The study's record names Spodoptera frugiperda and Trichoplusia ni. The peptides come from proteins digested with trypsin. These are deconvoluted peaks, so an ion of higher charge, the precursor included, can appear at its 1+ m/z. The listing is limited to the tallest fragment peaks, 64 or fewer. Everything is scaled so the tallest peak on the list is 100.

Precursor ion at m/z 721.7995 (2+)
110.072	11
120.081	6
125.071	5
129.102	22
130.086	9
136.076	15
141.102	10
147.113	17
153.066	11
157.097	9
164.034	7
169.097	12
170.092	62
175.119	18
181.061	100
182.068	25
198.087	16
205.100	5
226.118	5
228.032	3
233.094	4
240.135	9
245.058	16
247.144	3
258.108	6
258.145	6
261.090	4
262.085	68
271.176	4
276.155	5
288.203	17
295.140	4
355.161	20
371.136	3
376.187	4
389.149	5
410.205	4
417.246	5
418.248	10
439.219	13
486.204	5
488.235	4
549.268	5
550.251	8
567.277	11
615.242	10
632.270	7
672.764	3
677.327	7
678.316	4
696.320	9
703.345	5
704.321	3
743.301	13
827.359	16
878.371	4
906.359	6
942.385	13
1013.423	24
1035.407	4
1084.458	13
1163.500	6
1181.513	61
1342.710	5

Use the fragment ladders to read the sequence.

The precursor ion (m/z 721.7995, charge 2+) has a neutral mass of 1441.584 Da.

y series, C-terminal residue first, counted from water plus a proton (19.018):
y1 147.113: +128.095 = K
y2 276.155: +129.042 = E
y3 439.219: +163.064 = Y
y4 567.277: +128.058 = Q
y5 696.320: +129.043 = E
y6 827.359: +131.039 = M
y7 942.385: +115.026 = D
y8 1013.423: +71.038 = A
y9 1084.458: +71.035 = A
y10 1181.513: +97.055 = P
Gap between the last y ion and the whole peptide (MH+): 261.08 = a gap, perhaps C(+57.02) + T, or M(+15.99) + N

Partial sequence: [gap 261.08]PAADMEQYEK.

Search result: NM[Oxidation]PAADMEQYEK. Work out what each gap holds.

- NM[Oxidation]: calculated 261.078, observed 261.08
Total: 1441.585 Da calculated, 1441.584 Da from the precursor.

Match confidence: confident
Fragment matches: y1-H2O 129.102, y1-NH3 130.086, imm(Y) 136.076, y1 147.113, b2-CH4SO 198.087, internal-PAA 240.135, b2-NH3 245.058, internal-AAD 258.108, y2-H2O 258.145, b2 262.085, y2 276.155, b3-CH4SO 295.140, internal-PAAD 355.161, internal-MEQ-H2O 371.136, internal-MEQ 389.149, y3 439.219, internal-PAADM 486.204, y4-H2O 549.268, y4-NH3 550.251, y4 567.277, internal-PAADME 615.242, y5-H2O 678.316, y5 696.320, y6 827.359, y7 942.385, y8 1013.423, y9 1084.458, y10-H2O 1163.500, y10 1181.513